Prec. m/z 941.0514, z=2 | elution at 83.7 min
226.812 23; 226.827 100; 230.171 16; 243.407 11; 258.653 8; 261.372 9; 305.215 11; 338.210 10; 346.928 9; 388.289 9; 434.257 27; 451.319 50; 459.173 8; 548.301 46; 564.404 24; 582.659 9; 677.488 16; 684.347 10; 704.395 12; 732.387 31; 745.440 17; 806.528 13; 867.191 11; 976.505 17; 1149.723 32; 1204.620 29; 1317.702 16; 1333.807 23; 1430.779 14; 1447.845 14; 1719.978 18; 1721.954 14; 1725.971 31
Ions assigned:
  451.319 y1
  548.301 b2
  1149.723 y7
  732.387 b4
  1204.620 b8
  434.257 b1
  564.404 y2
  1333.807 y9
  976.505 b6
  677.488 y3
  1317.702 b9
  1447.845 y10
  1430.779 b10
  806.528 y4
  305.215 intact tag
Potential peptides: {"[+304.2071]-ENPSPFVEILK[+304.2071]": "99%"}
PTMs: a TMTpro tag on the N-terminus and a TMTpro tag on K11
Calculated mass: 1880.0904 Da
Mass error: -1.2 ppm
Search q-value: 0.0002
Observed mass: 1880.088 Da
Residues whose order the peaks leave open: P3-S4, P5-F6

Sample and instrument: Proteins were digested with trypsin. The instrument was Orbitrap Fusion Lumos.